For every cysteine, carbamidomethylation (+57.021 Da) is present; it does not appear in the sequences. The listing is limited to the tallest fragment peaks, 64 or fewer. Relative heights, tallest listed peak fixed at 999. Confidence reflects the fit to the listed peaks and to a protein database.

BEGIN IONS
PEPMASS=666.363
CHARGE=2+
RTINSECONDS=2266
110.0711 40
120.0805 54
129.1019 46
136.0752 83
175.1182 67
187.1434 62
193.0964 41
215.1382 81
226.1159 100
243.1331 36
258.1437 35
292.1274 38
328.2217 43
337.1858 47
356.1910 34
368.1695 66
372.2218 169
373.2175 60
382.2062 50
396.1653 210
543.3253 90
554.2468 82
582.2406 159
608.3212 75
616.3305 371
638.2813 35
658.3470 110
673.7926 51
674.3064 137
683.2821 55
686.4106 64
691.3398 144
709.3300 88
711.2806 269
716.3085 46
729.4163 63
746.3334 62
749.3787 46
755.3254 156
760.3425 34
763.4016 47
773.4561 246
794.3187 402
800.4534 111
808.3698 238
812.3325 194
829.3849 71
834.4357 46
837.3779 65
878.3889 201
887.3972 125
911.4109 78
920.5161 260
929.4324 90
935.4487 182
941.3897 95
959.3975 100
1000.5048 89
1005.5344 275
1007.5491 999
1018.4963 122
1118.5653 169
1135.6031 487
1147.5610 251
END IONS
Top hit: VPQSFSGLVELR - high
Formula: C60H98N16O18; Theoretical neutral mass: 1330.7245 Da; Matched intensity: 28%; Backbone bonds with an ion: 6 of 11; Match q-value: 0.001; Neutral mass: 1330.711 Da
Ion assignments: {"175.1182": "y1", "686.4106": "y6", "773.4561": "y7", "920.5161": "y8", "1007.5491": "y9", "1135.6031": "y10", "608.3212": "y11-NH3++", "258.1437": "int(SGL)", "292.1274": "int(FSG)", "120.0805": "imm. F"}

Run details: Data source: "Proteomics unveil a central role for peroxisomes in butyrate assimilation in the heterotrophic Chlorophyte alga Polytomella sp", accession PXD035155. The material is from Polytomella sp. SAG 198.80. The sample: strain: SAG 198.80; material: cells; medium: HBP medium with butyrate (1 gC/L); time: exponential growth phase. Digested with trypsin. Spectra from Q Exactive HF.